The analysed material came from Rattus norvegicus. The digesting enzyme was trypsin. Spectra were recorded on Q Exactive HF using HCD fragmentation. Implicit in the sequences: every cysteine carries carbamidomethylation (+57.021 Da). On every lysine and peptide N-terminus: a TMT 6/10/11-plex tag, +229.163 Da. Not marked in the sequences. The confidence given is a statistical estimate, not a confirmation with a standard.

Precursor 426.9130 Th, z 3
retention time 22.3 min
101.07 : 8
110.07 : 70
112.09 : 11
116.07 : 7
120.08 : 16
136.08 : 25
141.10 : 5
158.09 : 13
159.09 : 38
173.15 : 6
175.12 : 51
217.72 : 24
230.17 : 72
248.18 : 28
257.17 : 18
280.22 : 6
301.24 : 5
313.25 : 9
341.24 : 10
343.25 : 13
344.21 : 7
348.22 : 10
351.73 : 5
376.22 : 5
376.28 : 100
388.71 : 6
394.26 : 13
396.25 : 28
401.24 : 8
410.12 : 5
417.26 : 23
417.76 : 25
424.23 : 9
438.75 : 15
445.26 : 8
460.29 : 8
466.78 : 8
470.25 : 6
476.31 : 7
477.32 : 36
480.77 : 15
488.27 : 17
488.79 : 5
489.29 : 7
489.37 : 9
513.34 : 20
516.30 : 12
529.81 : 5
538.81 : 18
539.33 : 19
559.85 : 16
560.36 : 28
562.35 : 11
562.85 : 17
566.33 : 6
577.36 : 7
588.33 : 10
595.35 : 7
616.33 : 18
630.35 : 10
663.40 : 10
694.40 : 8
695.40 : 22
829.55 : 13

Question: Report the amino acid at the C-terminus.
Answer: Residue: lysine (K).

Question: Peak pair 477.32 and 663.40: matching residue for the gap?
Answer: Gap of 186.08 observed, consistent with residue mass 186.08 for tryptophan (W).

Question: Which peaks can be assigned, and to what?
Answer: 101.07 [imm(Q)], 159.09 [imm(W)], 230.17 [intact tag], 344.21 [b1], 376.28 [y1], 401.24 [b2], 470.25 [b3-H2O], 477.32 [y2], 488.27 [b3], 588.33 [a4], 616.33 [b4], 663.40 [y3]

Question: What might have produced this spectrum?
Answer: NGSQWTK - 98%

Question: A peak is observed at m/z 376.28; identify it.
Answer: It is y1 at m/z 376.28: the last residue (K), charge 1+.

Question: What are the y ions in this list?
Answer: y1, y2 and y3.